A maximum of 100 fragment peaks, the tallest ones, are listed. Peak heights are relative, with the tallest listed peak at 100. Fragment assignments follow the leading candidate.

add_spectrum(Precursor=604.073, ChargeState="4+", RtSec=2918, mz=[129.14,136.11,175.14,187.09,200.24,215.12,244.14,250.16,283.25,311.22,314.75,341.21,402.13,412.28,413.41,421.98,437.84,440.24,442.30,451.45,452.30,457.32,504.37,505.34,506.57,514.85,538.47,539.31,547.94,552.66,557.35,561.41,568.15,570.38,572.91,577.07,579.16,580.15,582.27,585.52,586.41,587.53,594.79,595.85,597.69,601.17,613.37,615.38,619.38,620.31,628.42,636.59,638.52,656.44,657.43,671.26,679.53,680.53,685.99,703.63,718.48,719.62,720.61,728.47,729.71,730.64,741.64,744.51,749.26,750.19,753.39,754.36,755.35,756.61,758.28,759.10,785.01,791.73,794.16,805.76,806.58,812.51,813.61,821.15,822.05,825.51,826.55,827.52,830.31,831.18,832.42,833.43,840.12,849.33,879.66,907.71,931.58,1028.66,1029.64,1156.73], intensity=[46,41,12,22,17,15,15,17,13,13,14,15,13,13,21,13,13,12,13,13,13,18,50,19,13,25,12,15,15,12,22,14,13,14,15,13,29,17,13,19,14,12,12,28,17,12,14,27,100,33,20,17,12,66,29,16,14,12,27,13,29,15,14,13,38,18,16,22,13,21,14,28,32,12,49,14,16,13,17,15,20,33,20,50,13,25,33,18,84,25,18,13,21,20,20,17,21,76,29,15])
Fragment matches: {"175.14": "y1 +R", "504.37": "y4 +SQN", "619.38": "y5 +D", "718.48": "y6 +V", "931.58": "y8 +VN", "1028.66": "y9 +P", "1156.73": "y10 +K", "685.99": "y12^2+ +TI", "729.71": "y13^2+ +S", "758.28": "y14^2+ +G", "830.31": "y16^2+ +GS", "879.66": "y17^2+ +V", "200.24": "b2 +AK", "442.30": "b4 +LE", "557.35": "b5 +D", "656.44": "b6 +V", "812.51": "b8 +VG", "572.91": "b12^2+", "791.73": "b16^2+", "821.15": "y16-H2O^2+", "628.42": "a6", "505.34": "y4 isotope", "620.31": "y5 isotope", "657.43": "b6 isotope", "719.62": "y6 isotope", "813.61": "b8 isotope", "1029.64": "y9 isotope"}
Rank 1: AKLEDVVGSGSTIKPVNVDSQNR
Certainty: 99%
Formula: C101H173N31O37 | Calculated monoisotopic mass: 2412.2609 Da | Intensity explained: 42% | Cleavages seen: 18 of 22 | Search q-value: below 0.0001 | From protein: SAG-related sequence SRS17B (SRS17B, A0A125YRK8)

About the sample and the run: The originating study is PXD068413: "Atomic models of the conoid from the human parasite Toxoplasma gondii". Source species: Toxoplasma gondii. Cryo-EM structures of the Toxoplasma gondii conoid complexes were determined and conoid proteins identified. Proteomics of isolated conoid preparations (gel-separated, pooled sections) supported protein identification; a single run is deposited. Digest: trypsin. The experiment used Orbitrap Eclipse as its mass spectrometer. Fragments were measured at unit resolution, so match them within 0.5 m/z.